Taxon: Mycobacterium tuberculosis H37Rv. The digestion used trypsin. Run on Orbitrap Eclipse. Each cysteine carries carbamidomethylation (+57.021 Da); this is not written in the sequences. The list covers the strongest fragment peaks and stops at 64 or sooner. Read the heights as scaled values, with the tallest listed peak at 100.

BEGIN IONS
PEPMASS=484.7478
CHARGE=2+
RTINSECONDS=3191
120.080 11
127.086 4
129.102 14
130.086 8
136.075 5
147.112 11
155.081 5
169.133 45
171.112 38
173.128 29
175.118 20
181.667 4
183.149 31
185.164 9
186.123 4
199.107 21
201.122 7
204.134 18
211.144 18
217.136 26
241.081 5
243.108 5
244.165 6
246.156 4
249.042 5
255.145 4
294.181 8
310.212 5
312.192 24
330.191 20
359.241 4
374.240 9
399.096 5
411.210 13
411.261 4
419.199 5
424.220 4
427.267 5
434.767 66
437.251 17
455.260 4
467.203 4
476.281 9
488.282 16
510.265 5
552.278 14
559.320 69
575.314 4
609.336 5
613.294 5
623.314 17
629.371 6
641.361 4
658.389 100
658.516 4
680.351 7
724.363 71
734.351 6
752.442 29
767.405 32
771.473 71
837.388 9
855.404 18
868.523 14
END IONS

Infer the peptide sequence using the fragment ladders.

With m/z 484.7478 and charge 2+, the precursor has a neutral mass of 967.481 Da.

y series, reading in from the C-terminus, initial value water plus a proton (19.018):
y1 175.118: +156.100 = R
y3 437.251: +262.133 = perhaps V + Y (order unknown)
y4 552.278: +115.027 = D
y5 623.314: +71.036 = A
y6 724.363: +101.049 = T
y7 855.404: +131.041 = M
From the last y ion to the intact peptide (MH+): 113.08 = L/I

Combined: LMTAD[gap 262.133]R. These steps give only the mass of each gap. L is written for L/I.

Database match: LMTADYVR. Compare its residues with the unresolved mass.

262.133 Da is YV, whose residues add up to 262.132.
Whole peptide: calculated 967.480 Da, measured 967.481.

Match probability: 0.99
Peak identities: 175.118: y(1) +R, 437.251: y(3) +YV, 552.278: y(4) +D, 623.314: y(5) +A, 724.363: y(6) +T, 855.404: y(7) +M, 837.388: y(7)-H2O, 419.199: y(7)-H2O++, 217.136: a(2), 136.075: Imm-Y
Another precursor seems to contribute: TPLVANGLGK, 2+, precursor 485.29. Ions: 147.112: y(1), 199.107: b(2), 204.134: y(2), 312.192: b(3), 374.240: y(4), 411.261: b(4), 488.282: y(5), 559.320: y(6), 658.389: y(7), 771.473: y(8), 868.523: y(9)